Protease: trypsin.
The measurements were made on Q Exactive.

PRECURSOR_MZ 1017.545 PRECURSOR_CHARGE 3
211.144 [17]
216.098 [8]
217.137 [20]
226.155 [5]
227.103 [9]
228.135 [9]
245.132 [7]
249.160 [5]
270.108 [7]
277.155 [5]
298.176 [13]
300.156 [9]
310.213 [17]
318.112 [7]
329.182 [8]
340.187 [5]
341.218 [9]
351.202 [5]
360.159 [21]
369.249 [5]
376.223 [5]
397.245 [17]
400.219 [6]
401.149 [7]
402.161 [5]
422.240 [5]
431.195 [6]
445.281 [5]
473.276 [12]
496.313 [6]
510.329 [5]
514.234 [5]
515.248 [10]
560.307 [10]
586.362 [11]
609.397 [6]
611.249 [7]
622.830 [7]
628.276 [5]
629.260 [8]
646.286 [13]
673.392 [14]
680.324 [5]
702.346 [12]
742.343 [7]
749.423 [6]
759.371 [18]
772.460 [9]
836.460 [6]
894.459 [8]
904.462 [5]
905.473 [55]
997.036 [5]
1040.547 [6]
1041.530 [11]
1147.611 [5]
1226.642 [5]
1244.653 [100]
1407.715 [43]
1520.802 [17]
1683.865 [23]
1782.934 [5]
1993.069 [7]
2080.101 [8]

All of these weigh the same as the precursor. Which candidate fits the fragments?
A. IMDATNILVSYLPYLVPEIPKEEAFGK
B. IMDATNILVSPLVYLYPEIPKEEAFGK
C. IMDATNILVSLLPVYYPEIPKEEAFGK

B; IMDATNILVSPLVYLYPEIPKEEAFGK.

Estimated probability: 99%
Fragment assignments:
* 1244.653 = y11
* 905.473 = y8
* 1407.715 = y12
* 1683.865 = y14
* 360.159 = b3
* 217.137 = a2
* 759.371 = b7
* 1520.802 = y13
* 310.213 = internal PLV
* 211.144 = internal PL
* 397.245 = internal LVSP
* 298.176 = internal SPL
* 646.286 = b6
* 702.346 = internal PKEEAF
* 473.276 = internal PLVY
* 586.362 = internal PLVYL
* 1041.530 = b10-NH3
* 228.135 = internal NI
* 341.218 = internal NIL
* 227.103 = internal PE
* 329.182 = internal TNI
* 629.260 = b6-NH3
* 216.098 = internal TN
* 2080.101 = y18
* 742.343 = b7-NH3
* 622.830 = y11(2+)
* 318.112 = internal MDA
* 1993.069 = y17
* 245.132 = b2
* 749.423 = internal PLVYLY
* 400.219 = internal ATNI
* 431.195 = b4
* 1040.547 = y18(2+)
* 628.276 = b6-H2O
* 514.234 = b5-H2O
* 422.240 = y4
* 277.155 = internal YL
* 1226.642 = y11-H2O
* 402.161 = internal DATN
* 351.202 = y3
* 226.155 = internal PK
* 680.324 = y6
* 1782.934 = y15
* 376.223 = internal LVY
* 249.160 = internal YL-CO
* 340.187 = internal PEI
* 997.036 = y17(2+)